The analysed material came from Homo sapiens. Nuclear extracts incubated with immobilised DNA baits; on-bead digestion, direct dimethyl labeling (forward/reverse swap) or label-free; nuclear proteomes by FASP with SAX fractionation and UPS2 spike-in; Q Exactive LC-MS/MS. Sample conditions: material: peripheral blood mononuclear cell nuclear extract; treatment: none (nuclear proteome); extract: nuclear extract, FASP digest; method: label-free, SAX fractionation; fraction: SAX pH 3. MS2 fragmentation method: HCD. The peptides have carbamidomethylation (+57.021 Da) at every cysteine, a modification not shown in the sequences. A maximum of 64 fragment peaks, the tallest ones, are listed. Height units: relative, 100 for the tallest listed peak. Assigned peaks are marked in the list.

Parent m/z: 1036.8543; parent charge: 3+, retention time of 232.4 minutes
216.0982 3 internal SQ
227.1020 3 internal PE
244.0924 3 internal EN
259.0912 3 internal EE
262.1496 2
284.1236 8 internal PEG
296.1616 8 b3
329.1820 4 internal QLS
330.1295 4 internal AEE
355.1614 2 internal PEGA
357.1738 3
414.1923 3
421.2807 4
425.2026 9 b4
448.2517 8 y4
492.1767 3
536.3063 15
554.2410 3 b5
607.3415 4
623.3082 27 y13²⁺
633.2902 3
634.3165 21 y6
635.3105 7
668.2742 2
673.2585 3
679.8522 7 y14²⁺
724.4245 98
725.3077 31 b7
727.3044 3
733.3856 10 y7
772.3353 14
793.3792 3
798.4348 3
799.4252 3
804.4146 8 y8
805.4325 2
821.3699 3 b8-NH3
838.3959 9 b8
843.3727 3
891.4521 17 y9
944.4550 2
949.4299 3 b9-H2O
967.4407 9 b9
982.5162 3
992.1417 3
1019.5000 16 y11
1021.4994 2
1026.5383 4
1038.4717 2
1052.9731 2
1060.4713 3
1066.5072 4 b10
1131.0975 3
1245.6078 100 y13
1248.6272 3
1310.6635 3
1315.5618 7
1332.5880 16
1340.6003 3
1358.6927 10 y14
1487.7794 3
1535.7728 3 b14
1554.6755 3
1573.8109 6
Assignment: (-17.03)-QIAEENGLEVLDQLSQLPEGASAVGESSVR, very high, 99%
Molecular formula: C131H214N36O51; Mass error: +4.9 ppm; Share of listed intensity explained: 58%; Backbone bonds with an ion: 16 of 29; Species: Homo sapiens; Measured neutral mass: 3107.541 Da; Residues the ladder does not order: Q1-A3, N6-G7, L11-L14, S15-Q16, P18-E19, G20-A21, G25-E26, S27-R30